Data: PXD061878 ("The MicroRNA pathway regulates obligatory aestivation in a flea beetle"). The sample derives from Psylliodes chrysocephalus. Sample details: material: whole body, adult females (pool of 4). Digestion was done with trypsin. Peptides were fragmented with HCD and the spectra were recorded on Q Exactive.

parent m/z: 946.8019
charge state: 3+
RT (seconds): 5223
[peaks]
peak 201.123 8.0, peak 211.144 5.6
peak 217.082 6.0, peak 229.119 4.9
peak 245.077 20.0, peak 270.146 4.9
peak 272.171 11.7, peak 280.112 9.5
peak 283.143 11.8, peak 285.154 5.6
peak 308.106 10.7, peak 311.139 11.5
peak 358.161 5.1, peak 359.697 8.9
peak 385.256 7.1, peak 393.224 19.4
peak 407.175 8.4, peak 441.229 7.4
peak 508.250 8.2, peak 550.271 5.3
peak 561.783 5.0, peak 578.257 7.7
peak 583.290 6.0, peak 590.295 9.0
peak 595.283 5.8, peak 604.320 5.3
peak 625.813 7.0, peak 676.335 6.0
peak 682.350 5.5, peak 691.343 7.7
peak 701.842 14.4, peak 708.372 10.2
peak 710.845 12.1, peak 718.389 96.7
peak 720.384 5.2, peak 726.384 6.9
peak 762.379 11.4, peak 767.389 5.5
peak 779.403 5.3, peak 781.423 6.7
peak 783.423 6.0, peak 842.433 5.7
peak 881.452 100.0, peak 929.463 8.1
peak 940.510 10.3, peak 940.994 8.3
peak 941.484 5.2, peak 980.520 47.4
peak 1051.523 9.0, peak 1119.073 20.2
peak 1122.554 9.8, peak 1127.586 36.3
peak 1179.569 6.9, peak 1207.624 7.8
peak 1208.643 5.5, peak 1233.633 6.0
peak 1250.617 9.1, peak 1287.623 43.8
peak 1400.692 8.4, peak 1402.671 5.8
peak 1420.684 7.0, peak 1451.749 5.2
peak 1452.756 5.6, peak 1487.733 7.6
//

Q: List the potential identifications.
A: YFLGNLASGGAAGATSLC[Carbamidomethyl]FVYPLDFAR (99%)

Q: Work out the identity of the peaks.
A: 201.123 is int. SL | 211.144 is int. PL | 229.119 is int. LD | 280.112 is int. C[Carbamidomethyl]F-CO | 283.143 is a2 | 285.154 is int. LGN | 308.106 is int. C[Carbamidomethyl]F | 311.139 is b2 | 359.697 is y6 2+ | 393.224 is y3 | 407.175 is int. C[Carbamidomethyl]FV | 441.229 is y7 2+ | 508.250 is y4 | 578.257 is b5-NH3 | 595.283 is b5 | 691.343 is b6-NH3 | 708.372 is b6 | 718.389 is y6 | 762.379 is b7-NH3 | 779.403 is b7 | 881.452 is y7 | 980.520 is y8 | 1051.523 is b11 | 1122.554 is b12 | 1127.586 is y9 | 1179.569 is b13 | 1250.617 is b14 | 1287.623 is y10 | 1400.692 is y11 | 1420.684 is b16-H2O | 1487.733 is y12